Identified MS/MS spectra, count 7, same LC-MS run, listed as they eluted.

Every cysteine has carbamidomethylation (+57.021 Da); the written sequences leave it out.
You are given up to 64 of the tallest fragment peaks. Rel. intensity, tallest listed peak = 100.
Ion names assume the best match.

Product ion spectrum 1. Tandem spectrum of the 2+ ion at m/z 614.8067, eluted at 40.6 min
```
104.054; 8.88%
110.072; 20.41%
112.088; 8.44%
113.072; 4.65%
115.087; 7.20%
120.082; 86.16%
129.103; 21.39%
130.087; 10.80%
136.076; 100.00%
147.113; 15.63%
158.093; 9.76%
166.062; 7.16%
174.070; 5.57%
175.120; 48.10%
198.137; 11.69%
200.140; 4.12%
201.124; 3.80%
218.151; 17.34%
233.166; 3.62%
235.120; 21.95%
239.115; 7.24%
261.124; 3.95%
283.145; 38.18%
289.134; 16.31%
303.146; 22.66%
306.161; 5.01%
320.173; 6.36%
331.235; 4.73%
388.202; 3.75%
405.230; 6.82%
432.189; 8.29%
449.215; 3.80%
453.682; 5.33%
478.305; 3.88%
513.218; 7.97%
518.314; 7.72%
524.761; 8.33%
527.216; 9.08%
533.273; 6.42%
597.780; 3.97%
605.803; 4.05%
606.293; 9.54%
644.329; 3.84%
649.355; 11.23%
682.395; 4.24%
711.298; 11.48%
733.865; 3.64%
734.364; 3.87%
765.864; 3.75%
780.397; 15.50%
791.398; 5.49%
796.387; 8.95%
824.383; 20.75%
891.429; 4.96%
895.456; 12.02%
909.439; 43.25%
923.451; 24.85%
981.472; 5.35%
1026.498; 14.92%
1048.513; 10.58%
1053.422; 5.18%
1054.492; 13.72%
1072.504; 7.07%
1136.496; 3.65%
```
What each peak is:
  104.054 imm(M)
  112.088 imm(R-NH3)
  136.076 imm(Y)
  158.093 y1-NH3
  175.120 y1
  289.134 y2-NH3
  303.146 b2-NH3
  306.161 y2
  320.173 b2
  388.202 y3-NH3
  405.230 y3
  432.189 b3-NH3
  449.215 b3
  518.314 y4
  524.761 y8-NH3^2+
  533.273 y8^2+
  605.803 parent-H2O^2+
  606.293 parent-NH3^2+
  649.355 y5
  711.298 b5
  780.397 y6
  796.387 a6
  824.383 b6
  891.429 y7-H2O
  895.456 a7
  909.439 y7
  923.451 b7
  1026.498 a8
  1048.513 y8-NH3
  1054.492 b8
Sequence: YREMMIVMR
Estimated probability: 99%
Next best: none in contention
Chemical formula: C52H89N15O13S3 | Taxon: Homo sapiens

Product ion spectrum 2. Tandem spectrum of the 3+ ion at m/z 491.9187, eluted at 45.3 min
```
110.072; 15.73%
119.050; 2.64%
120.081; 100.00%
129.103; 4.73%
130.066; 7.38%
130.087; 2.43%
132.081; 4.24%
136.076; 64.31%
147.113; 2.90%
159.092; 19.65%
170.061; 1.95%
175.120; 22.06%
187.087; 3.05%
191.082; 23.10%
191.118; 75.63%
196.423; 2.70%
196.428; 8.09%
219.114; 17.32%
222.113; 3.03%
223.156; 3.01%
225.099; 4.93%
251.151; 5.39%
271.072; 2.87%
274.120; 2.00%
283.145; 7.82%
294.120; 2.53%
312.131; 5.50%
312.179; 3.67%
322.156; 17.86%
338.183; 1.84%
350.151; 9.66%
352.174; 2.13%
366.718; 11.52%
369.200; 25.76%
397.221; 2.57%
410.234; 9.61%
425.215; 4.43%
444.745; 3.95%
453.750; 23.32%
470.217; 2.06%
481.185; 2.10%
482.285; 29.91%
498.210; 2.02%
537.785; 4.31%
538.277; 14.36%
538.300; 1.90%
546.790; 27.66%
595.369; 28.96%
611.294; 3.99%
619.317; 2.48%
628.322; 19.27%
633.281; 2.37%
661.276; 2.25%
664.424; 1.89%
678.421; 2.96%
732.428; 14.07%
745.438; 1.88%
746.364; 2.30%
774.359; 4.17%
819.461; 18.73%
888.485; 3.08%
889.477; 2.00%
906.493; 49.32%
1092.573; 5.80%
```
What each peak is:
  110.072 imm(H)
  120.081 imm(F)
  136.076 imm(Y)
  159.092 imm(W)
  175.120 y1
  191.118 a2
  219.114 b2
  223.156 int. HL-CO
  225.099 int. SH
  251.151 int. HL
  274.120 int. WS
  294.120 int. SSH-H2O
  312.131 int. SSH
  312.179 y2
  322.156 int. YW-CO
  338.183 int. SHL
  350.151 int. YW
  352.174 y3-NH3
  366.718 y6^2+
  369.200 y3
  410.234 y7^2+
  425.215 int. SSHL
  444.745 y8-H2O^2+
  453.750 y8^2+
  482.285 y4
  498.210 int. WSSH
  537.785 y9-H2O^2+
  538.277 y9-NH3^2+
  546.790 y9^2+
  595.369 y5
  619.317 y10-H2O^2+
  628.322 y10^2+
  732.428 y6
  819.461 y7
  888.485 y8-H2O
  906.493 y8
  1092.573 y9
Sequence: AFYWSSHLIGHR
Estimated probability: 99%
Next best: none in contention
Chemical formula: C70H96N20O16 | Taxon: Homo sapiens

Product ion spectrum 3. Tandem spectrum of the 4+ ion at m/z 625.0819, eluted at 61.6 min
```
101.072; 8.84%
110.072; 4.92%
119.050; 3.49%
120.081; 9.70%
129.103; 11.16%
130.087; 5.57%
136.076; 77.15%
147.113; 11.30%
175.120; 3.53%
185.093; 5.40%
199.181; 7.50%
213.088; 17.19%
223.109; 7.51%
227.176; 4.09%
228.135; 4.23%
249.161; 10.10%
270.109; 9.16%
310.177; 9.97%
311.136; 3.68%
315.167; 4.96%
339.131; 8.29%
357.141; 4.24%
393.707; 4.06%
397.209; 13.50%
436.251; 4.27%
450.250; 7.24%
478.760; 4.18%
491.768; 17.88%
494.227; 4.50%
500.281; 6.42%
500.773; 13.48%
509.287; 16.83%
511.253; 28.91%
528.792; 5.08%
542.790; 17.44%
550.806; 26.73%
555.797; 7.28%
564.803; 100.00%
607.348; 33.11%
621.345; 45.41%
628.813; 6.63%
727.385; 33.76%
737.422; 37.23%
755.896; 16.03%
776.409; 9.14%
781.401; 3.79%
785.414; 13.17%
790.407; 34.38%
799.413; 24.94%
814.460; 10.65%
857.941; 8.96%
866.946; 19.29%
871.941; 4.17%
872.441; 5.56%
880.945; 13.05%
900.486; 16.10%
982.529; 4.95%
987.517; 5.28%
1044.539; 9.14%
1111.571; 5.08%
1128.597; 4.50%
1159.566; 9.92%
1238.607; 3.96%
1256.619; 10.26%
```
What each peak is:
  101.072 imm(Q)
  120.081 imm(F)
  129.103 y1-H2O
  130.087 y1-NH3
  136.076 imm(Y)
  147.113 y1
  185.093 int. PD-CO
  199.181 int. IL-CO
  213.088 int. PD
  227.176 int. IL
  228.135 int. LN
  270.109 int. PDG
  310.177 y2
  315.167 int. LNS
  357.141 int. PDGS
  393.707 b5^2+
  397.209 y3
  450.250 b6^2+
  491.768 b7-H2O^2+
  494.227 y4-NH3
  500.773 b7^2+
  511.253 y4
  555.797 b8-H2O^2+
  564.803 b8^2+
  621.345 b9^2+
  628.813 y11^2+
  727.385 b11^2+
  737.422 y6
  755.896 b12^2+
  790.407 b13-H2O^2+
  799.413 b13^2+
  871.941 b14-H2O^2+
  872.441 b14-H2O^2+ isotope
  880.945 b14^2+
  900.486 y7
  982.529 b7-H2O
  987.517 y8
  1044.539 y9
  1111.571 b8-NH3
  1128.597 b8
  1159.566 y10
  1238.607 y11-H2O
  1256.619 y11
Sequence: RRYFYLTQLPDGSYILNSYK
Estimated probability: 99%
Next best: none in contention
Chemical formula: C117H173N29O32 | Taxon: Homo sapiens

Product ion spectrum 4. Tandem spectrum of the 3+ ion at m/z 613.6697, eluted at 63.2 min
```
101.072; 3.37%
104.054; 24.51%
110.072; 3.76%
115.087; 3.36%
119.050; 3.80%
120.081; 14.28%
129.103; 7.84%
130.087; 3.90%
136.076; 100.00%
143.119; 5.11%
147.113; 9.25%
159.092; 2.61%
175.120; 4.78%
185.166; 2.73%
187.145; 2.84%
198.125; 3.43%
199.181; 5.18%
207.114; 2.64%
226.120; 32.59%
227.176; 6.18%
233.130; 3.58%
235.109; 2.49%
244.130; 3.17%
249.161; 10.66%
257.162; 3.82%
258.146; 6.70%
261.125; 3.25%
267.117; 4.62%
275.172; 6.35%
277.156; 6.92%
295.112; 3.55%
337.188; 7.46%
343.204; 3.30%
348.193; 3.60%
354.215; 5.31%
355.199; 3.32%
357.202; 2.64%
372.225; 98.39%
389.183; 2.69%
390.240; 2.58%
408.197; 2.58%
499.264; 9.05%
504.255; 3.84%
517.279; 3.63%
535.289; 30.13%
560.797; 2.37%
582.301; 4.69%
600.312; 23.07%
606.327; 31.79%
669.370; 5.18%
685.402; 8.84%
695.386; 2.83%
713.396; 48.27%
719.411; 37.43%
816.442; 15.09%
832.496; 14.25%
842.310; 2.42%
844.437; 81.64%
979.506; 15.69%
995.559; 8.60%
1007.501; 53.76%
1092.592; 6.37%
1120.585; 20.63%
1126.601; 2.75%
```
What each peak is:
  101.072 imm(Q)
  104.054 imm(M)
  129.103 y1-H2O
  130.087 y1-NH3
  136.076 imm(Y)
  147.113 y1
  198.125 int. PQ-CO
  199.181 int. LL-CO
  207.114 int. AY-CO
  226.120 int. PQ
  227.176 int. LL
  233.130 int. YP-CO
  235.109 int. AY
  249.161 int. YL-CO
  257.162 y2-H2O
  258.146 y2-NH3
  261.125 int. YP
  267.117 int. MY-CO
  275.172 y2
  277.156 int. YL
  295.112 int. MY
  348.193 b6-H2O^2+
  354.215 y3-H2O
  355.199 y3-NH3
  357.202 b6^2+
  372.225 y3
  389.183 int. YPQ
  390.240 int. YLL
  408.197 int. LMY
  499.264 b4
  504.255 b8^2+
  517.279 y4-H2O
  535.289 y4
  560.797 b9^2+
  582.301 b5-H2O
  600.312 b5
  606.327 y5
  685.402 a6
  695.386 b6-H2O
  713.396 b6
  719.411 y6
  816.442 a7
  832.496 y7
  844.437 b7
  979.506 a8
  995.559 y8
  1007.501 b8
  1092.592 a9
  1120.585 b9
  1126.601 y9
Sequence: NRIDTLMYLLAYPQK
Estimated probability: 99%
Next best: none in contention
Chemical formula: C84H135N21O23S | Taxon: Homo sapiens

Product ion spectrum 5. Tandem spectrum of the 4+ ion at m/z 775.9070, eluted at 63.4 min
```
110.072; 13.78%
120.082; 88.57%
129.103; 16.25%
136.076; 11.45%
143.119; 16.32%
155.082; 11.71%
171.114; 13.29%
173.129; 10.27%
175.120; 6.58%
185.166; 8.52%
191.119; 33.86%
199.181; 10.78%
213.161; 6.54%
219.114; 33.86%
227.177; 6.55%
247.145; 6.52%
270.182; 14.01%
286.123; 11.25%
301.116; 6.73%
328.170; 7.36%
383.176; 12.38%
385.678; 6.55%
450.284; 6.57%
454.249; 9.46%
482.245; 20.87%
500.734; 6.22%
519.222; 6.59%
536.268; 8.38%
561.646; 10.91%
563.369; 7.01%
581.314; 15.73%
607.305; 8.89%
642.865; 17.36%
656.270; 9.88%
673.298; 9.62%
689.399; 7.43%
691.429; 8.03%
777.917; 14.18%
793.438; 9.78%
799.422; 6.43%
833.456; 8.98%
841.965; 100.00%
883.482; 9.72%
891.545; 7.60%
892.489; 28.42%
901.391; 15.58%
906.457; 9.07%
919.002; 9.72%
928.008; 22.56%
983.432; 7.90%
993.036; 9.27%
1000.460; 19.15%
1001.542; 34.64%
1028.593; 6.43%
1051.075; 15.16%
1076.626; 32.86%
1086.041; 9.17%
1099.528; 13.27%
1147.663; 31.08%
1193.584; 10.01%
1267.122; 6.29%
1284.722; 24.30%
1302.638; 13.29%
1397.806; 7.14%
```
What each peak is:
  110.072 imm(H)
  120.082 imm(F)
  129.103 y1-H2O
  155.082 int. PG
  191.119 a2
  219.114 b2
  247.145 int. VF
  286.123 int. GPM
  301.116 int. ADN
  328.170 int. PMV
  383.176 int. PGPM
  450.284 y3
  482.245 int. PGPMV
  519.222 b5
  536.268 int. PGMLH
  561.646 y15^3+
  563.369 y4
  581.314 int. PGPMVV
  607.305 int. PGMLHA
  642.865 y11^2+
  656.270 b7-NH3
  673.298 b7
  691.429 y5
  793.438 y14^2+
  833.456 y15-NH3^2+
  841.965 y15^2+
  883.482 y16-H2O^2+
  891.545 y7
  892.489 y16^2+
  901.391 b9
  919.002 y17-H2O^2+
  928.008 y17^2+
  983.432 b10-NH3
  993.036 y18-NH3^2+
  1000.460 b10
  1001.542 y18^2+
  1051.075 y19^2+
  1076.626 y9
  1099.528 b11
  1147.663 y10
  1284.722 y11
  1397.806 y12
Sequence: AFADNPGPMVVFATPGMLHAGQSLQIFRK
Estimated probability: 99%
Next best: none in contention
Chemical formula: C141H218N38O37S2 | Taxon: Homo sapiens

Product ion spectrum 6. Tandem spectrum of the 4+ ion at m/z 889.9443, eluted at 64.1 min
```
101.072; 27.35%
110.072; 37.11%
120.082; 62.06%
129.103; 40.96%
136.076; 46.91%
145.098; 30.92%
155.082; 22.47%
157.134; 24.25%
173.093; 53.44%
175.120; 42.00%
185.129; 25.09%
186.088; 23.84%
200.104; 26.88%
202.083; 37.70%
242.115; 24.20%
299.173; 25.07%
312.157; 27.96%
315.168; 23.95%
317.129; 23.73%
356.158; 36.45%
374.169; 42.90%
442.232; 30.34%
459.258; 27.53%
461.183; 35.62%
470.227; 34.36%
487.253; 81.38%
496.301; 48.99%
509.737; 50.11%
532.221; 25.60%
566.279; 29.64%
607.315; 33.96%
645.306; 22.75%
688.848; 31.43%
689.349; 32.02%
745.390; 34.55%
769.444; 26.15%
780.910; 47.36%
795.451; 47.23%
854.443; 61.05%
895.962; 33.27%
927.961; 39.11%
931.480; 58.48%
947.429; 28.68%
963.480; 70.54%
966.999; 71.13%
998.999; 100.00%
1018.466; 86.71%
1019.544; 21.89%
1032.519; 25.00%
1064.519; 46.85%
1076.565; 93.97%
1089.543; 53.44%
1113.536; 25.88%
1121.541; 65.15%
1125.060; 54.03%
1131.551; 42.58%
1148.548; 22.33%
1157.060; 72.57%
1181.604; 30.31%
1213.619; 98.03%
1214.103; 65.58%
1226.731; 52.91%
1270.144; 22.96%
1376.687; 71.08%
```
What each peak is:
  101.072 imm(Q)
  110.072 imm(H)
  120.082 imm(F)
  136.076 imm(Y)
  145.098 a2
  155.082 b2-H2O
  157.134 int. AL-CO
  173.093 b2
  175.120 y1
  185.129 int. AL
  186.088 int. AN
  200.104 int. AQ
  202.083 int. SN
  242.115 b3-H2O
  299.173 int. LAN
  315.168 int. SNI
  317.129 int. ANM
  356.158 b4-H2O
  374.169 b4
  459.258 a5
  461.183 int. CTAQ
  470.227 b5-NH3
  487.253 b5
  496.301 y4
  607.315 y11^2+
  688.848 y12^2+
  689.349 y12^2+ isotope
  745.390 y13^2+
  780.910 y14^2+
  795.451 y7
  854.443 y15^2+
  895.962 y16-CH4SO^2+
  927.961 y16^2+
  931.480 y17-CH4SO^2+
  947.429 b9
  963.480 y17^2+
  966.999 y18-CH4SO^2+
  998.999 y18^2+
  1018.466 b10
  1019.544 y9
  1032.519 y19-CH4SO^2+
  1064.519 y19^2+
  1076.565 y10
  1089.543 y20-CH4SO^2+
  1113.536 b11-H2O
  1121.541 y20^2+
  1125.060 y21-CH4SO^2+
  1131.551 b11
  1148.548 y21-NH3^2+
  1157.060 y21^2+
  1213.619 y11
  1270.144 y23^2+
  1376.687 y12
Sequence: ATSNICTAQALLANMAAM(+15.99)FAIYHGSHGLEHIAR
Estimated probability: 99%
Next best: none in contention
Chemical formula: C153H242N46O46S3 | Taxon: Homo sapiens

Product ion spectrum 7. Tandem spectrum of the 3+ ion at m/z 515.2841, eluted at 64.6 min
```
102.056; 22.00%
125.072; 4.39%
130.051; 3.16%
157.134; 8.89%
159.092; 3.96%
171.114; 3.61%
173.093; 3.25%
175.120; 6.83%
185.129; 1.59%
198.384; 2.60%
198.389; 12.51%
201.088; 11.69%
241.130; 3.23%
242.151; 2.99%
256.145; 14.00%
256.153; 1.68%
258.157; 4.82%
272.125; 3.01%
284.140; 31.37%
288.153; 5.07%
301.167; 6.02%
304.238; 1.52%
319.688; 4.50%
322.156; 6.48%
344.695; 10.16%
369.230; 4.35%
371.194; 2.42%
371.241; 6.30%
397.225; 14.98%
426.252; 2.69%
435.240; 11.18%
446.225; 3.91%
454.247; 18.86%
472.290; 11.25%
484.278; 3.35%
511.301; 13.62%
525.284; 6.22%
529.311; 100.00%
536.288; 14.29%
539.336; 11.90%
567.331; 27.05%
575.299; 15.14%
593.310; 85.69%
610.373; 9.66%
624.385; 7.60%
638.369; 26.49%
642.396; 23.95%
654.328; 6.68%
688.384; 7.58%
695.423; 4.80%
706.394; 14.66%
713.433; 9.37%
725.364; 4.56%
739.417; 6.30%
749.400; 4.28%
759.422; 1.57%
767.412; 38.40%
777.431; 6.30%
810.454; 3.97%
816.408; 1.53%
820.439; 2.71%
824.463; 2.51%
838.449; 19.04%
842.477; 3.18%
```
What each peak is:
  102.056 imm(E)
  157.134 int. LA-CO
  159.092 imm(W)
  171.114 int. IG
  173.093 int. AE-CO
  175.120 y1
  185.129 int. LA
  201.088 int. AE
  242.151 int. GLA
  256.145 a2
  258.157 y2-CH4SO
  272.125 int. AEA
  284.140 b2
  288.153 y5-H2O^2+
  322.156 y2
  344.695 y6-H2O^2+
  369.230 a3
  371.194 int. GLAE
  371.241 y3-CH4SO
  397.225 b3
  426.252 a4
  435.240 y3
  454.247 b4
  472.290 y4-CH4SO
  529.311 y5-CH4SO
  536.288 y4
  539.336 a5
  567.331 b5
  575.299 y5-H2O
  593.310 y5
  610.373 a6
  638.369 b6
  642.396 y6-CH4SO
  688.384 y6-H2O
  706.394 y6
  713.433 y7-CH4SO
  739.417 a7
  749.400 b7-H2O
  759.422 y7-H2O
  767.412 b7
  777.431 y7
  810.454 a8
  820.439 b8-H2O
  838.449 b8
  842.477 y8-CH4SO
Sequence: PWIGLAEALGTLM(+15.99)R
Estimated probability: 99%
Next best: none in contention
Chemical formula: C70H114N18O19S | Taxon: Homo sapiens

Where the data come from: The sample was sourced from Homo sapiens. HEK293 cells lysed in guanidine hydrochloride or RIPA buffer, digested, methyl-arginine peptides immunoenriched (including monomethyl-arginine), fractionated into 14 fractions; SILAC for knockdown/inhibitor experiments; nano-UPLC on Q Exactive. Sample conditions: strain: HEK293; material: cells; fraction: 13. For digestion, trypsin was used. Precursors were fragmented using HCD.